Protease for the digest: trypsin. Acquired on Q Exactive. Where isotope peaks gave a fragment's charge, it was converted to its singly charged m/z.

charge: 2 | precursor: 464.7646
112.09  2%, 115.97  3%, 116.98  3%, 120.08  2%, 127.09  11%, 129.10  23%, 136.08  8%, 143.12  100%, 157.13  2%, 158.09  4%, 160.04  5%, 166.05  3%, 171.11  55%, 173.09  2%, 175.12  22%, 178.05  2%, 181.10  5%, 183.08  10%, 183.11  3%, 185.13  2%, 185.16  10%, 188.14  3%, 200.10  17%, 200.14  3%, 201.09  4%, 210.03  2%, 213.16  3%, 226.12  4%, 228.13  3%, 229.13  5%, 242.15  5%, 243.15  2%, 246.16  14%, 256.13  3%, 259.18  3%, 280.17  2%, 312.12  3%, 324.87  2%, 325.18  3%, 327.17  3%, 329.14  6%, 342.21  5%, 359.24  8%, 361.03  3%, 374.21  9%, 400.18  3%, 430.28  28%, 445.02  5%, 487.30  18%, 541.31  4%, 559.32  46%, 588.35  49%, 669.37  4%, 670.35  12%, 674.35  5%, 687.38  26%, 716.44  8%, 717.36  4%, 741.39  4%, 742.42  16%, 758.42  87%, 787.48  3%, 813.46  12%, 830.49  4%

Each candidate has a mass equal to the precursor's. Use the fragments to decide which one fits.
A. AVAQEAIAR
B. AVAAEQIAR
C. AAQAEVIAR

AVAQEAIAR (A). Per candidate, the matched b and y ions number 10 for A, 8 for B and 3 for C.

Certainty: 99%
Matched peaks: 112.09 is imm(R-NH3), 143.12 is a2, 157.13 is int(AI-CO), 158.09 is y1-NH3, 171.11 is b2, 173.09 is int(EA-CO), 175.12 is y1, 183.08 is int(EA-H2O), 185.13 is int(AI), 200.10 is int(AQ), 201.09 is int(EA), 229.13 is y2-NH3, 242.15 is b3, 246.16 is y2, 280.17 is y5++, 329.14 is int(AQE), 342.21 is y3-NH3, 359.24 is y3, 400.18 is int(AQEA), 430.28 is y4, 541.31 is y5-H2O, 559.32 is y5, 669.37 is y6-H2O, 670.35 is y6-NH3, 687.38 is y6, 741.39 is y7-NH3, 758.42 is y7